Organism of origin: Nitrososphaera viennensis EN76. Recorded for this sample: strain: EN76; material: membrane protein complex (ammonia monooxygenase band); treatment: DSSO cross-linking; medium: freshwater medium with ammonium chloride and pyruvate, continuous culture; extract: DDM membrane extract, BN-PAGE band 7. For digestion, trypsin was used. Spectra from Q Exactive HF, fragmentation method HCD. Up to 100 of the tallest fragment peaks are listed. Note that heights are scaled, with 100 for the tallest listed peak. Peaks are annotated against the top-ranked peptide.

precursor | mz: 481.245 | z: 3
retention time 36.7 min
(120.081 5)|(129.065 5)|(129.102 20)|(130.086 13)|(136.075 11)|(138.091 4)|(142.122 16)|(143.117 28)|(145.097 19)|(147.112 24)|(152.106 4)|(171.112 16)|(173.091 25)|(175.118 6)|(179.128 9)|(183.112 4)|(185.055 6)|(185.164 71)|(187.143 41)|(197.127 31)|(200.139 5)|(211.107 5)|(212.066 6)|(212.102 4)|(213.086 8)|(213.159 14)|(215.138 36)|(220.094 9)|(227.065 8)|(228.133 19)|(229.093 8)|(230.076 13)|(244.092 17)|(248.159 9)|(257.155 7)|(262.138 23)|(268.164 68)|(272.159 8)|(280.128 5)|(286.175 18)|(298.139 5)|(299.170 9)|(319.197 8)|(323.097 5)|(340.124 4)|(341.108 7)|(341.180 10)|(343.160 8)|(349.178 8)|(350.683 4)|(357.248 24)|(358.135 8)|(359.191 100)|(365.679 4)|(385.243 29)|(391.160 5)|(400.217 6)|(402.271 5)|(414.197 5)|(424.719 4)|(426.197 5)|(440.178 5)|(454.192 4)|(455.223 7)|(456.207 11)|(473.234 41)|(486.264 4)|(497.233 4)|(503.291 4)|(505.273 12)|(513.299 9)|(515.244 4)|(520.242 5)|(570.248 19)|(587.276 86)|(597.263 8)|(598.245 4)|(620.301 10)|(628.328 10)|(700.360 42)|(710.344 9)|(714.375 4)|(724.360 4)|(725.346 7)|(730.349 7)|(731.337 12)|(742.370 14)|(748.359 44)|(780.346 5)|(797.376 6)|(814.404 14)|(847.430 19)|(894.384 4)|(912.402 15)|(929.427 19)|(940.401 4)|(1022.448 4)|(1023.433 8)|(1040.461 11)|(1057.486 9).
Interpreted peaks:
- y1, 147.112
- y2, 262.138
- y3, 359.191
- y4, 473.234
- y5, 587.276
- y6, 700.360
- y6 2+, 350.683
- y7, 814.404
- y8, 929.427
- y9, 1057.486
- b2, 215.138
- b3, 286.175
- b4, 385.243
- b5, 513.299
- b6, 628.328
- b7, 742.370
- y1-H2O, 129.102
- y1-NH3, 130.086
- y3-H2O, 341.180
- y4-H2O, 455.223
- y4-NH3, 456.207
- y5-NH3, 570.248
- y7-NH3, 797.376
- y8-NH3, 912.402
- y9-NH3, 1040.461
- y9-H2O 2+, 520.242
- b2-H2O, 197.127
- b3-H2O, 268.164
- b7-H2O, 724.360
- b7-NH3, 725.346
- a2, 187.143
- a4, 357.248
- a7, 714.375
- int. AV-CO, 143.117
- int. TA-CO, 145.097
- int. AV, 171.112
- int. TA, 173.091
- int. VQ-CO, 200.139
- int. NP, 212.102
- int. PD, 213.086
- int. VQ, 228.133
- int. NN, 229.093
- int. DN, 230.076
- int. QD, 244.092
- int. TAV, 272.159
- int. AVQ, 299.170
- int. VQD, 343.160
- int. QDN, 358.135
- int. TAVQ, 400.217
- int. AVQD, 414.197
Top candidate: ITAVQDNLNNPDK (confidence 99%)
Elemental formula: C60H100N18O23
Cleavages seen: 11 of 12
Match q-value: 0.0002
Protein's organism: Nitrososphaera viennensis
Neutral mass: 1440.713 Da